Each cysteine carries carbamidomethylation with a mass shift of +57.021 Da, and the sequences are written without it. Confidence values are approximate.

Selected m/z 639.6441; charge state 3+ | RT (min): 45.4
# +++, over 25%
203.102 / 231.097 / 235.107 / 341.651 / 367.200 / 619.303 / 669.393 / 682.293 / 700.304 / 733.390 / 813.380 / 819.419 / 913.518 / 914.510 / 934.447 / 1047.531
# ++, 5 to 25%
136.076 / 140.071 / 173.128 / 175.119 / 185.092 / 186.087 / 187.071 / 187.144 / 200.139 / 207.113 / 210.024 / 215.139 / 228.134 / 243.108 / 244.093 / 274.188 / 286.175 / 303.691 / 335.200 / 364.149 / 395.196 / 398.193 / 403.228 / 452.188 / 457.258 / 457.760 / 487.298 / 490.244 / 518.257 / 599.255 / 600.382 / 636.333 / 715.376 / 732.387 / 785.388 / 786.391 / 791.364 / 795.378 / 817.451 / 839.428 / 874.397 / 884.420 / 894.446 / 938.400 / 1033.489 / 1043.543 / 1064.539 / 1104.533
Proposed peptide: HAGGEFTIADGQPGALTM(ox)K (prob. 0.90)
Modifications: oxidation on M18; Formula: C82H129N23O28S; Intensity explained: 37%; Backbone bonds with an ion: 8 of 18; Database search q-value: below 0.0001; Source protein: Branched-chain-amino-acid aminotransferase (RAM_11100, A0A9R0U7N7); Protein's organism: Amycolatopsis mediterranei; Order taken from the database: H1-E5, D10-Q12, G14-L16, T17-K19
Marked peaks: 186.087 int. AGG | 244.093 int. GGE | 286.175 int. TIA | 335.200 y7-CH4SO^2 | 341.651 b7-H2O^2 | 367.200 y7^2 | 395.196 y3 | 398.193 b8-H2O^2 | 452.188 b5 | 599.255 b6 | 619.303 y6-NH3 | 636.333 y6 | 669.393 y7-CH4SO | 682.293 b7-H2O | 700.304 b7 | 715.376 y7-H2O | 733.390 y7 | 785.388 a8 | 795.378 b8-H2O | 813.380 b8 | 884.420 b9 | 1033.489 y10 | 1104.533 y11

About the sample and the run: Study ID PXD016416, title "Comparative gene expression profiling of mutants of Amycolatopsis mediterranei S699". Origin (species): Amycolatopsis mediterranei S699. Sample conditions: material: cells. Enzyme: trypsin. The instrument was Q Exactive.